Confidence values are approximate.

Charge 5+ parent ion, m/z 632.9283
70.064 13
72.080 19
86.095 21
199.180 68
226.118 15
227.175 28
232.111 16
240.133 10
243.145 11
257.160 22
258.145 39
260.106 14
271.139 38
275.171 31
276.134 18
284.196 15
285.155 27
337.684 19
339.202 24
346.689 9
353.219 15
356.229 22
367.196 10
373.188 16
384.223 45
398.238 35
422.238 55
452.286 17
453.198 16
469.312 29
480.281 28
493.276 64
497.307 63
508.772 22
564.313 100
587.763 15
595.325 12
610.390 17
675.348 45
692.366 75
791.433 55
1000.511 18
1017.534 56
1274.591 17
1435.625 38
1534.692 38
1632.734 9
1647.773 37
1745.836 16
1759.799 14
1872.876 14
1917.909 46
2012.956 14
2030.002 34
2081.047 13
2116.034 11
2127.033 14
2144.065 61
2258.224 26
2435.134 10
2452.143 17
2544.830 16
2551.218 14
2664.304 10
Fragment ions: 275.171 (y2 +QK), 422.238 (y3 +F), 493.276 (y4 +A), 564.313 (y5 +A), 692.366 (y6 +Q), 346.689 (y6^2+), 791.433 (y7 +V), 1017.534 (y9 +PQ(deam)), 2452.143 (y21), 2551.218 (y22 +V), 2664.304 (y23 +L), 227.175 (b2 +LL), 284.196 (b3 +G), 398.238 (b4 +N), 497.307 (b5 +V), 610.390 (b6 +L), 2144.065 (b19), 257.160 (y2-18), 258.145 (y2-17), 675.348 (y6-17), 1000.511 (y9-17), 2435.134 (y21-17), 480.281 (b5-17), 199.180 (a2), 469.312 (a5), 232.111 (internal-VC(cam)-28), 260.106 (internal-VC(cam)), 271.139 (internal-GNV), 276.134 (internal-FQ), 285.155 (internal-LGN), 373.188 (internal-LVC(cam)), 384.223 (internal-LGNV), 70.064 (immonium P), 72.080 (immonium V), 86.095 (immonium L/I)
Possible sequences: {"LLGNVLVC(cam)VLAHHFGHDFNPQ(deam)VQAAFQK": "fairly high, 85%"}
Modified residues: carbamidomethylation on C8 and deamidation on Q21
Elemental formula: C145H218N40O38S
Bonds covered: 13 of 27
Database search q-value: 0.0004
Observed mass: 3159.605 Da

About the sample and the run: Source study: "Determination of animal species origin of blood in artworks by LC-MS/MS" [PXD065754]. Sample conditions: extract: tryptic peptide digest. Proteins were proteolysed with trypsin. The data come from timsTOF HT.